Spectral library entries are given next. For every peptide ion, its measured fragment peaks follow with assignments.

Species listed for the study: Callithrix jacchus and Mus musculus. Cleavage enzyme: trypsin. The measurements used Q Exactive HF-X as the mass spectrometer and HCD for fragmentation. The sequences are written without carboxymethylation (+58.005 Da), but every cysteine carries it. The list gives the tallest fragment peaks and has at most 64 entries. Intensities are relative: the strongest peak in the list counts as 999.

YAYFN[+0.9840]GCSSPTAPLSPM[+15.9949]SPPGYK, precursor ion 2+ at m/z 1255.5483
204.087 94
207.113 87 a2
212.959 79
235.108 237 b2
274.094 41
283.144 86 internal YF-CO
311.137 56 internal YF
320.126 37 internal FN[+0.9840]G
353.148 93
390.200 48
398.170 241 b3
426.163 118 internal YFN[+0.9840]
433.208 86
453.146 40
461.234 134
464.250 157 y4
481.140 37 internal FN[+0.9840]GC
512.236 68
517.244 66
543.295 98
554.227 38
560.306 61
561.302 750 y5
568.174 38
611.300 44
648.334 200 y6
660.264 58 b5
697.302 43
796.373 77
828.424 305 y8-CH4SO
849.375 65
867.411 41
878.308 47 b7
892.423 662 y8
898.433 48
915.460 133 y9-CH4SO
962.458 39
979.455 297 y9
1016.354 42
1034.358 48 b9-H2O
1039.453 93
1052.360 53 b9
1107.554 42
1110.501 37
1125.591 428 y11-CH4SO
1171.577 49 y11-H2O
1172.595 37
1189.591 999 y11
1196.631 87 y12-CH4SO
1238.587 54
1260.632 170 y12
1303.495 58 b12-H2O
1321.500 49 b12
1361.666 43 y13
1394.730 327 y14-CH4SO
1440.735 52
1458.728 578 y14
1481.759 71 y15-CH4SO
1545.753 97 y15
1568.793 58 y16-CH4SO
1602.801 38
1632.788 94 y16
1850.824 48 y18
1965.857 75 y19
Est. probability: 98%